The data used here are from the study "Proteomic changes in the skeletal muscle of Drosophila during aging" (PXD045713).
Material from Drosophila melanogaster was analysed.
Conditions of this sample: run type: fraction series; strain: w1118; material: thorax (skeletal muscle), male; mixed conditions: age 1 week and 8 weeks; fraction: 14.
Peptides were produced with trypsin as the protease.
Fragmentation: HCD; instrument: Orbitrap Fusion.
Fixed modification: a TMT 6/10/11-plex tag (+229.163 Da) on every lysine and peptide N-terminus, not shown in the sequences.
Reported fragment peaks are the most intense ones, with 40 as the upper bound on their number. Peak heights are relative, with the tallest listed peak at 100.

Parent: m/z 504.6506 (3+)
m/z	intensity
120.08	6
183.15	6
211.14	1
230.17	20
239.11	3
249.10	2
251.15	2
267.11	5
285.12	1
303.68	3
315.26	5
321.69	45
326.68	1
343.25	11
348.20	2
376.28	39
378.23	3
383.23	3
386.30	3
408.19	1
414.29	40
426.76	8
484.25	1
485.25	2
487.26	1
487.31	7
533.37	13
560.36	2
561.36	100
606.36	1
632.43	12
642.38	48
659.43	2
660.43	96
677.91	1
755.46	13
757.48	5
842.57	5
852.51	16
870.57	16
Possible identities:
- LAFVPLHEK	99%
PTMs: only the fixed ones
Elemental formula: C67[13C]8H120N14[15N]2O16
Explained intensity: 96%
Cleavages seen: 7 of 8
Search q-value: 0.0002
Order not fixed by the main ion series: H7-E8
Assignments: 561.36 (b3), 660.43 (b4), 642.38 (y3), 321.69 (y3^2+), 414.29 (b2), 376.28 (y1), 230.17 (intact tag), 870.57 (b6), 852.51 (y5), 533.37 (a3), 755.46 (y4), 632.43 (a4), 343.25 (b1), 426.76 (y5^2+), 487.31 (y2-18), 183.15 (internal PL-28), 120.08 (Imm-F), 842.57 (a6), 267.11 (internal HE), 757.48 (b5), 315.26 (a1), 378.23 (y4^2+), 239.11 (internal HE-28), 386.30 (a2), 348.20 (internal PLH), 251.15 (internal LH), 249.10 (internal HE-18), 211.14 (internal PL)